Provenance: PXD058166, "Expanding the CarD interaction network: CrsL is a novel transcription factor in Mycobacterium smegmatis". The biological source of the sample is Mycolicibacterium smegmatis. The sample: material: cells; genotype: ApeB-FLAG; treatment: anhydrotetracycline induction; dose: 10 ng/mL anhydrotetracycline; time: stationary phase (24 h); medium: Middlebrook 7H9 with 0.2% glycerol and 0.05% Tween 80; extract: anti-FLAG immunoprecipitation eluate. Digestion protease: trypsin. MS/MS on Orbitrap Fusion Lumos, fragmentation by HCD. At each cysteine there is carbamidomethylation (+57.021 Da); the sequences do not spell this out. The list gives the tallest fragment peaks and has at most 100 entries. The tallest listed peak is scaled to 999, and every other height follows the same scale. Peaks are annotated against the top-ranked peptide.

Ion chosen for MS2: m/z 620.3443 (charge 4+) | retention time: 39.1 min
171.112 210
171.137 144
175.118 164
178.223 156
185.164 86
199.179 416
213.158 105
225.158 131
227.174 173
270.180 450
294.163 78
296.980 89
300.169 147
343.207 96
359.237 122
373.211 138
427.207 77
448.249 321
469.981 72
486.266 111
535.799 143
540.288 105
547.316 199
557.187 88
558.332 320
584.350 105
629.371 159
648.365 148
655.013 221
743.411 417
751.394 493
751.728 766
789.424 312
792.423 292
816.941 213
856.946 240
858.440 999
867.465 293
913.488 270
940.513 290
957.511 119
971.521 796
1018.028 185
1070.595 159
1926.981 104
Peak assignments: y1+ +R (175.12), y4+ +TAT (448.25), y5+ +V (547.32), y6+ +T (648.37), y7++ +P (373.21), y16++ (792.42), y17++ +E (856.95), y18++ +L (913.49), y19+++ +H (655.01), y22+++ +AFA (751.39), b2+ +IL (227.17), b16++ (816.94), b17++ +T (867.47), b19-H2O++ (957.51), a2+ (199.18), internal AFAH (427.21), y22+++ isotope (751.73)
Putative peptide: ILAFAHLEPGVRDAAATPTVTATR
Assignment confidence: fairly high
Modifications: none
Elemental formula: C110H180N32O33
Precursor mass error: +3.6 ppm
Matched intensity: 42%
Cleavages seen: 11 of 23
From protein: Acyl-CoA dehydrogenase domain protein (MSMEG_6512, A0R6D7)
Residues: 114-137
Observed mass: 2477.348 Da
Order not shown by the fragments: A3-A5, P9-A16, T21-T23